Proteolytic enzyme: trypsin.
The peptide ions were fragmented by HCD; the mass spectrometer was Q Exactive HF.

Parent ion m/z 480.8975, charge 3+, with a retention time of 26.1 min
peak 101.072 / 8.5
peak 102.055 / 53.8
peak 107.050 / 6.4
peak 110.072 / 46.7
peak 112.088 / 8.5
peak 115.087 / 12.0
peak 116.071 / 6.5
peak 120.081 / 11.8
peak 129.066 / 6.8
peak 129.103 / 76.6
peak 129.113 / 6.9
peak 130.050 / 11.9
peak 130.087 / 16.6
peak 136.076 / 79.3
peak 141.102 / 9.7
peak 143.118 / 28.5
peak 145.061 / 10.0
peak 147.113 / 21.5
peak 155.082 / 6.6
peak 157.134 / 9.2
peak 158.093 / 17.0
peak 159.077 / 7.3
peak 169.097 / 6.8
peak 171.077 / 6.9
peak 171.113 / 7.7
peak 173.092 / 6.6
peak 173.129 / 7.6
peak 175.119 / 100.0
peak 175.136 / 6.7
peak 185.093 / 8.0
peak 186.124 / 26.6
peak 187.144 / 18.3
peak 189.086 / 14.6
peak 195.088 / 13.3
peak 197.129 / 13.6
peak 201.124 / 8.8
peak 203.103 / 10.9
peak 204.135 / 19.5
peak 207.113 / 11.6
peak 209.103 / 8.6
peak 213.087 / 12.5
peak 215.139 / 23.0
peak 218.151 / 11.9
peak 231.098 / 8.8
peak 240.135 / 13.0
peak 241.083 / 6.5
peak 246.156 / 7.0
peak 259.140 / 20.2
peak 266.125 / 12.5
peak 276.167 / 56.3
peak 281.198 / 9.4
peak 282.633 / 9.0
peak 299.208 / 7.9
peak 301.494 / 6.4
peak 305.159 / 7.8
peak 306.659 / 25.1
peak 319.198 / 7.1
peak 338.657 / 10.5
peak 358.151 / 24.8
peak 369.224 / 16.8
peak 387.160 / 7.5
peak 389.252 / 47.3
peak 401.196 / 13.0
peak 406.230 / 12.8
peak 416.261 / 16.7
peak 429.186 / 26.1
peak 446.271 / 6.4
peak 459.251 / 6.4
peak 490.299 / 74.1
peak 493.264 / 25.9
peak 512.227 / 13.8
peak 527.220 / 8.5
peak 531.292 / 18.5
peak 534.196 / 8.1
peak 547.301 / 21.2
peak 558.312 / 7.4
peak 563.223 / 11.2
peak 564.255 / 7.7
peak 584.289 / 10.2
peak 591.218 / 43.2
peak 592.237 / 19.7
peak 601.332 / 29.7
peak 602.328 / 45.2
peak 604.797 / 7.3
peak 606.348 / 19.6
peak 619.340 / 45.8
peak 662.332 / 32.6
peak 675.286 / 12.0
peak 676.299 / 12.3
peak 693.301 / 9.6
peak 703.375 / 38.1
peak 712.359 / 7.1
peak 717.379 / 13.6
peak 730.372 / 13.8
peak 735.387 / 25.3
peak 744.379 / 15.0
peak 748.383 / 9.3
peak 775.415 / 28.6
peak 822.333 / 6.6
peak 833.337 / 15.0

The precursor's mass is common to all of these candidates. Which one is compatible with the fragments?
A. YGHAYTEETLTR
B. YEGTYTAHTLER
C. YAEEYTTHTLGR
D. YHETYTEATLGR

The answer is A.

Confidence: near certain
Assigned peaks: 175.119 [y1 +R] | 276.167 [y2 +T] | 389.252 [y3 +L] | 490.299 [y4 +T] | 619.340 [y5 +E] | 748.383 [y6 +E] | 358.151 [b3 +YGH] | 429.186 [b4 +A] | 693.301 [b6 +YT] | 158.093 [y1-NH3] | 259.140 [y2-NH3] | 186.124 [y3-H2O^2] | 601.332 [y5-H2O] | 730.372 [y6-H2O] | 675.286 [b6-H2O] | 401.196 [a4] | 266.125 [internal GHA] | 102.055 [imm E] | 110.072 [imm H] | 112.088 [imm R-NH3] | 129.113 [imm R] | 136.076 [imm Y]
Likely also present: GKLDGIAMR, 2+, precursor 480.77. Ions: 299.208 [b3] | 547.301 [y5] | 662.332 [y6] | 775.415 [y7]